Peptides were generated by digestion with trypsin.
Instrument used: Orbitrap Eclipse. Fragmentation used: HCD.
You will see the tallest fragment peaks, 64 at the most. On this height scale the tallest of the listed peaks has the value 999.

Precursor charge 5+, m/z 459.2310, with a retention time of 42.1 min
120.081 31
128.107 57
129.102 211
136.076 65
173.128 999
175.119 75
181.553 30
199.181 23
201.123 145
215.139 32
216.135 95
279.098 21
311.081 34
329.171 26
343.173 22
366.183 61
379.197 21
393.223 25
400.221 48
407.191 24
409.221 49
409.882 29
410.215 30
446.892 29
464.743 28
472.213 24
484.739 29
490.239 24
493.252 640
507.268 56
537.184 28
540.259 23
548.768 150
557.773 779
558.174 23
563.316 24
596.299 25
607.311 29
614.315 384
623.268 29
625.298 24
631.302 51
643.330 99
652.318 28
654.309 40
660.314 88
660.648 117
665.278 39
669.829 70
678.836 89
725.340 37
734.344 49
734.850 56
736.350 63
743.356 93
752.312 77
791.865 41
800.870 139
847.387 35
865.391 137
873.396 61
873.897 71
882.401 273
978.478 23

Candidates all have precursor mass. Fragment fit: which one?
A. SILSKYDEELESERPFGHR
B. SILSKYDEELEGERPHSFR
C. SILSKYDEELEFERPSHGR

B, that is, SILSKYDEELEGERPHSFR. Matching the b and y ions to the spectrum gives 14 for A, 17 for B and 14 for C.

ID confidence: 99%
Ion assignments: 120.081 is F immonium, 136.076 is Y immonium, 173.128 is a(2), 175.119 is y(1), 201.123 is b(2), 216.135 is internal SK, 279.098 is internal YD, 329.171 is y(8)^3, 343.173 is internal GER, 379.197 is internal SKY, 400.221 is y(6)^2, 407.191 is internal KYD, 409.221 is y(3), 409.882 is y(10)^3, 410.215 is y(10)^3 13C, 464.743 is y(7)^2, 472.213 is internal EGER, 484.739 is y(8)-NH3^2, 493.252 is y(8)^2, 537.184 is internal YDEE, 548.768 is y(9)-H2O^2, 557.773 is y(9)^2, 614.315 is y(10)^2, 631.302 is y(15)^3, 643.330 is y(5), 660.314 is y(16)^3, 660.648 is y(16)^3 13C, 669.829 is y(11)-H2O^2, 678.836 is y(11)^2, 734.344 is y(12)-H2O^2, 734.850 is y(12)-NH3^2, 743.356 is y(12)^2, 791.865 is y(13)-H2O^2, 800.870 is y(13)^2, 873.396 is y(14)-H2O^2, 873.897 is y(14)-NH3^2, 882.401 is y(14)^2